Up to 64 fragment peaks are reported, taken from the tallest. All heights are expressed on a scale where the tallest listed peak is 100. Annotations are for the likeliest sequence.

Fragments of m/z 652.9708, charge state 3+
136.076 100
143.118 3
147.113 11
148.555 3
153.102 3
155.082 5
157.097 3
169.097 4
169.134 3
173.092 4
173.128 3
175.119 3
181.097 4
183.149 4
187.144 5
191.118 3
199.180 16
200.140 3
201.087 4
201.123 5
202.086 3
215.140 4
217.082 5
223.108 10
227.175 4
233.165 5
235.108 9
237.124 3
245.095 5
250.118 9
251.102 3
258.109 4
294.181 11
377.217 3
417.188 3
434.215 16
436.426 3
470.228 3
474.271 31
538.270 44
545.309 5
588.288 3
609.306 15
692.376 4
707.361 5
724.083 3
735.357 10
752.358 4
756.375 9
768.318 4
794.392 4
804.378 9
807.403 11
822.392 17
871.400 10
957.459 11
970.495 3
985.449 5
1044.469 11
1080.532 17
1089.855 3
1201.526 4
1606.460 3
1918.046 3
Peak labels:
147.113	y1 +K
294.181	y2 +F
538.270	y4 +PM(+15.99)
609.306	y5 +A
756.375	y6 +F
871.400	y7 +D
434.215	b3 +NYR
588.288	b5 +PG
735.357	b6 +F
822.392	b7 +S
985.449	b8 +Y
1201.526	b10 +TD
377.217	y3-CH4SO
474.271	y4-CH4SO
545.309	y5-CH4SO
692.376	y6-CH4SO
807.403	y7-CH4SO
417.188	b3-NH3
804.378	b7-H2O
250.118	a2
707.361	a6
794.392	a7
957.459	a8
155.082	PG internal
169.097	AP internal
217.082	TD internal
223.108	SY-CO internal
235.108	FS internal
245.095	PM(+15.99) internal
251.102	SY internal
136.076	immonium Y
Putative peptide: NYRPGFSYTDFAPM(+15.99)FK
How sure: 0.99
Elemental formula: C92H125N21O25S; Calculated mass: 1955.8876 Da; Mass error: +1.5 ppm; Matched intensity: 72%; Cleavages seen: 11 of 15; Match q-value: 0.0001; Neutral mass: 1955.891 Da; Stretches of unproven order: N1-R3, P4-G5, P13-M14

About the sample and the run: Cleaved with trypsin. Instrument of acquisition: Q Exactive.